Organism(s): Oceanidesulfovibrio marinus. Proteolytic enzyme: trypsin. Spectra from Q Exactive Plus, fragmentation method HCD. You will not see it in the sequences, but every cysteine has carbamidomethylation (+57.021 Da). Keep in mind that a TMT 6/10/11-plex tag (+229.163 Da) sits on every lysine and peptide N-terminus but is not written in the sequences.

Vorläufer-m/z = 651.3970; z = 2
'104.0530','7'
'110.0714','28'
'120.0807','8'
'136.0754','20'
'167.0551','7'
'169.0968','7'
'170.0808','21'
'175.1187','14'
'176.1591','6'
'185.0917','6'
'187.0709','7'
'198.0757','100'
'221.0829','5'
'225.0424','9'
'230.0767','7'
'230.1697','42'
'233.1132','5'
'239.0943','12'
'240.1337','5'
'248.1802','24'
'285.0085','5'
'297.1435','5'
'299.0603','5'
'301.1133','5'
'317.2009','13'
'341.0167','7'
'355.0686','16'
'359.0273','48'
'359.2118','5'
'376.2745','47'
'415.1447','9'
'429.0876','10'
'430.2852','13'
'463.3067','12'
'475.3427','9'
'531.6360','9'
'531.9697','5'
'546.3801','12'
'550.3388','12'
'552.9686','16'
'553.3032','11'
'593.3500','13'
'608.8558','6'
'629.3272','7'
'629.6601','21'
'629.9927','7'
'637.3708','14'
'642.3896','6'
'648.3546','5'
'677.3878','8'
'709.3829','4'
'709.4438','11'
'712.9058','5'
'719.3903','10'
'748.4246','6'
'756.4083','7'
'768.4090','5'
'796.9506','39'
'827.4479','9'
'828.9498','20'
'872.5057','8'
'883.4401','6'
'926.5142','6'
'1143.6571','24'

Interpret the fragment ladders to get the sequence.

With a charge of 2+, the precursor at m/z 651.3970 amounts to 1300.779 Da as a neutral molecule.

The y ladder begins at 19.018 (water plus a proton) and is read from the C-terminus:
y1 376.2745: +357.2567 = K(+229.16)
y2 475.3427: +99.0682 = V
y3 546.3801: +71.0374 = A
y4 709.4438: +163.0637 = Y
y5 872.5057: +163.0619 = Y
MH+ - last y ion: 429.28 = a mass that would fit L/I + S, or T + V, after taking off the terminal +229.16

The b series goes from the N-terminus, and its starting value is a proton (1.007):
b1 317.2009: +316.1936 = S with the terminal +229.16
b2 430.2852: +113.0843 = L/I
b3 593.3500: +163.0648 = Y
b4 756.4083: +163.0583 = Y
b5 827.4479: +71.0396 = A
b6 926.5142: +99.0663 = V
Beyond the last b ion, up to the whole peptide (MH+, less water): 357.26 = K(+229.16)

We match the spectrum to SLYYAVK, calculated mass 1300.780 Da. Caveat: nothing in these steps tells L from I.

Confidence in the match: almost certain, 99%
Ion assignments:
376.27,y1
230.17,intact tag
136.08,immonium Y
317.20,b1
430.29,b2
593.35,b3
546.38,y3
709.44,y4
827.45,b5
475.34,y2
872.51,y5
756.41,b4
642.39,precursor-H2O++
926.51,b6